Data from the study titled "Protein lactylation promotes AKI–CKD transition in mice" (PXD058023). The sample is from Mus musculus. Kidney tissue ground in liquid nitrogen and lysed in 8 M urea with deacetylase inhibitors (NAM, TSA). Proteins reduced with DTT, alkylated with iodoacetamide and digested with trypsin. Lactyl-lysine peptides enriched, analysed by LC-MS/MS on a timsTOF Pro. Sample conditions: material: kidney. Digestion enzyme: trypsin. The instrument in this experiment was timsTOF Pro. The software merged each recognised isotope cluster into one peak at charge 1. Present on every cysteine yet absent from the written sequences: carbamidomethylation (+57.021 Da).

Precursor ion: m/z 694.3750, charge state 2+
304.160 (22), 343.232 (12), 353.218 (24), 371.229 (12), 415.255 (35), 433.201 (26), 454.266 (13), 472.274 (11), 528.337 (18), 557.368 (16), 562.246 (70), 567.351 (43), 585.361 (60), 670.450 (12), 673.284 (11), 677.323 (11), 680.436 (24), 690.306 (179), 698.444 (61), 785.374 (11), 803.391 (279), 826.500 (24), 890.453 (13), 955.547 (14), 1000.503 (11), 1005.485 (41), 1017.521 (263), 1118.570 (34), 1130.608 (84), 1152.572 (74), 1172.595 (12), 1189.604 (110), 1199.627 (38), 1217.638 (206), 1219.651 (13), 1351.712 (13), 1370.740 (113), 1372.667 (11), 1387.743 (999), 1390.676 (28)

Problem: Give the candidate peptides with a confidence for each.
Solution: GISIK[hydroxyisobutyryl]LQEEER - strong, 90%

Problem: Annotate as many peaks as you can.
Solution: y2 = 304.160; y3 = 433.201; y4 = 562.246; y5 = 690.306; y6 = 803.391; y7 = 1017.521; y8 = 1130.608; y9 = 1217.638; b4 = 371.229; b5 = 585.361; b6 = 698.444; b7 = 826.500; b8 = 955.547; y5-NH3 = 673.284; y6-H2O = 785.374; y7-NH3 = 1000.503; y9-H2O = 1199.627; b4-H2O = 353.218; b5-H2O = 567.351; b6-H2O = 680.436; a4 = 343.232; a5 = 557.368; a6 = 670.450; p = 1387.743; int SIK[hydroxyisobutyryl] = 415.255; int ISIK[hydroxyisobutyryl] = 528.337